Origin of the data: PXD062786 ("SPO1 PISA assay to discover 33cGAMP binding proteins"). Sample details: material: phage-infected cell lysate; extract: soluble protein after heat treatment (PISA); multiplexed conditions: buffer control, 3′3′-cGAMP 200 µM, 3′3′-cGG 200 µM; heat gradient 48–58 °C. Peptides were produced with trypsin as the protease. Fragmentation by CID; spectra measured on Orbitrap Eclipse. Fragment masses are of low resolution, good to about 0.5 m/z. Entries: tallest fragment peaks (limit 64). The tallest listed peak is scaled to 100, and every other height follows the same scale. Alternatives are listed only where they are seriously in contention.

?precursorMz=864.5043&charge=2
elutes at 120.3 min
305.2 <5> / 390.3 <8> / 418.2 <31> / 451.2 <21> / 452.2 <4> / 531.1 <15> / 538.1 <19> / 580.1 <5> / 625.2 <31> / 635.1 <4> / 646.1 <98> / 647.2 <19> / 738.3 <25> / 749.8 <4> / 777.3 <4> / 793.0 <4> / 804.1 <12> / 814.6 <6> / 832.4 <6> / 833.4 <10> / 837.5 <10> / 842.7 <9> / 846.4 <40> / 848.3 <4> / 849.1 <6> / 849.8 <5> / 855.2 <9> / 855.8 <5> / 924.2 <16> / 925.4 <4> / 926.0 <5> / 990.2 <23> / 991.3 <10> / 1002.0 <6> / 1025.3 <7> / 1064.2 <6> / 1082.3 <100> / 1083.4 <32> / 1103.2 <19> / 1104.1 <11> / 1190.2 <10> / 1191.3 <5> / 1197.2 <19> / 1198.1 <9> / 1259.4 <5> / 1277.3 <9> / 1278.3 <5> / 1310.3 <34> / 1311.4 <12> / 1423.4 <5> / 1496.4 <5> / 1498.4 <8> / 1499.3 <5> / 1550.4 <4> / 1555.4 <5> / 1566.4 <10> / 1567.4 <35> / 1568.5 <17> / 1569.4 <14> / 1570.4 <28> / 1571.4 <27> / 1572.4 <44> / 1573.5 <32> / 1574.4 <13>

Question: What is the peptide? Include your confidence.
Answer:
1) [TMTpro]-LLDGTGELSSK[TMTpro], 99%

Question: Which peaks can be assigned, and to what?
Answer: {"a1": 390.3, "b1": 418.2, "y1": 451.2, "y1 13C": 452.2, "b2": 531.1, "y2": 538.1, "y3": 625.2, "b3": 646.1, "b3 13C": 647.2, "y4": 738.3, "b5": 804.1, "p-H2O^2+": 855.2, "y6": 924.2, "y6 13C": 925.4, "b7": 990.2, "b7 13C": 991.3, "y7": 1025.3, "y8-H2O": 1064.2, "y8": 1082.3, "y8 13C": 1083.4, "b8": 1103.2, "b8 13C": 1104.1, "b9": 1190.2, "b9 13C": 1191.3, "y9": 1197.2, "y9 13C": 1198.1, "b10-H2O": 1259.4, "b10": 1277.3, "b10 13C": 1278.3, "y10": 1310.3, "y10 13C": 1311.4}

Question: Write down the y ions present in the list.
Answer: y1, y2, y3, y4, y6, y7, y8, y9 and y10.